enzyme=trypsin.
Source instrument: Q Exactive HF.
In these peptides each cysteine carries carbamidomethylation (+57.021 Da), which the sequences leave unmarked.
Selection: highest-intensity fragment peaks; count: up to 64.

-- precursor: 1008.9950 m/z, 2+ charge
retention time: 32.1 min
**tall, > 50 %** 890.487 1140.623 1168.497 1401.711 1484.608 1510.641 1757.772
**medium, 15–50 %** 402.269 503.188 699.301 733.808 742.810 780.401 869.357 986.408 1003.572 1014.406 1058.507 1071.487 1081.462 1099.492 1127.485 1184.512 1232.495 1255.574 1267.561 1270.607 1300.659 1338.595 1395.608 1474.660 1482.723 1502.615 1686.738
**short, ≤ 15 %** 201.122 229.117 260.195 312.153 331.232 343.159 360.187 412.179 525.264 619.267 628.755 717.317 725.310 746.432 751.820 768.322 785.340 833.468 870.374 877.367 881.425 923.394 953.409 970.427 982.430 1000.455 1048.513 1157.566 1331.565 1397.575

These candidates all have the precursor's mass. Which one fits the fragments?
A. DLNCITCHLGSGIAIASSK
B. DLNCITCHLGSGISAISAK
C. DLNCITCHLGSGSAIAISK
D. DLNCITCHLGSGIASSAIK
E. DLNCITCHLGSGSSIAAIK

DLNCITCHLGSGSSIAAIK (E). The number of matched b and y ions is 15 for A, 15 for B, 15 for C, 19 for D and 21 for E.

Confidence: 99%
Matched peaks:
201.12 a2
229.12 b2
260.20 y2
331.23 y3
343.16 b3
402.27 y4
503.19 b4
699.30 b6-H2O
717.32 b6
742.81 b14-H2O(2+)
746.43 y8
751.82 b14(2+)
833.47 y9
890.49 y10
986.41 a8
1003.57 y11
1014.41 b8
1099.49 a9
1127.49 b9
1140.62 y12
1184.51 b10
1300.66 y13
1397.58 b13-H2O
1401.71 y14
1484.61 b14-H2O
1502.62 b14
1686.74 b16
1757.77 b17